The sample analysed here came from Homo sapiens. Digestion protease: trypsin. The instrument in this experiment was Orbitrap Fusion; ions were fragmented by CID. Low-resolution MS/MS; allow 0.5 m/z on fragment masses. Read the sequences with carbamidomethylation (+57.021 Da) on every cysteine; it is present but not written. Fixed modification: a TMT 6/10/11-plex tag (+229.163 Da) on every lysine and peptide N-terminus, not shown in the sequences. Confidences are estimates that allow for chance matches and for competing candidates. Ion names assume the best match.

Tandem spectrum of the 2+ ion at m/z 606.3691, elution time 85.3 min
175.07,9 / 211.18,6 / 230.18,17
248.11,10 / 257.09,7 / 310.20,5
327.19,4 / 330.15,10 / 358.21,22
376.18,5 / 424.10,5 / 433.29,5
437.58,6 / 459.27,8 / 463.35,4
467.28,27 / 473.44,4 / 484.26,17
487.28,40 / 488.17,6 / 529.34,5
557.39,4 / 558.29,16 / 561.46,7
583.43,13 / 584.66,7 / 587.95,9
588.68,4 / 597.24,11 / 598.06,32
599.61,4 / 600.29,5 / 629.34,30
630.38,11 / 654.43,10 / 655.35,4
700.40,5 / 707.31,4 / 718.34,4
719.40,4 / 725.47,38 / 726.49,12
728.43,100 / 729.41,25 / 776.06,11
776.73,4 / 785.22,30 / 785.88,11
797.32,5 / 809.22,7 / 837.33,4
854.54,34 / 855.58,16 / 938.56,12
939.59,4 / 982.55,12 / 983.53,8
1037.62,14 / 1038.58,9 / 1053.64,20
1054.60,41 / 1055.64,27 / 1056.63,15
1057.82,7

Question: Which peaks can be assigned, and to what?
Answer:
y1 +R	175.07
y4 +PLV	484.26
y5 +V	583.43
y6 +A	654.43
y7 +A	725.47
y8 +E	854.54
b1 +Q	358.21
b2 +E	487.28
b3 +A	558.29
b4 +A	629.34
b5 +V	728.43
b7 +PL	938.56
b8 +V	1037.62
y2-NH3	257.09
y4-NH3	467.28
a1	330.15
a2	459.27
a5	700.40
parent-H2O++	597.24
b2 isotope	488.17
b4 isotope	630.38
y6 isotope	655.35
y7 isotope	726.49
b5 isotope	729.41
y8 isotope	855.58
b7 isotope	939.59
b8 isotope	1038.58

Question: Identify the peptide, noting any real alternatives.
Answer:
- QEAAVPLVR (confidence 99%)

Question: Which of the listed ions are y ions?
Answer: y1, y4, y5, y6, y7 and y8.

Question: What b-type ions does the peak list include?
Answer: b1, b2, b3, b4, b5, b7 and b8.

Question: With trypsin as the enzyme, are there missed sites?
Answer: No, none.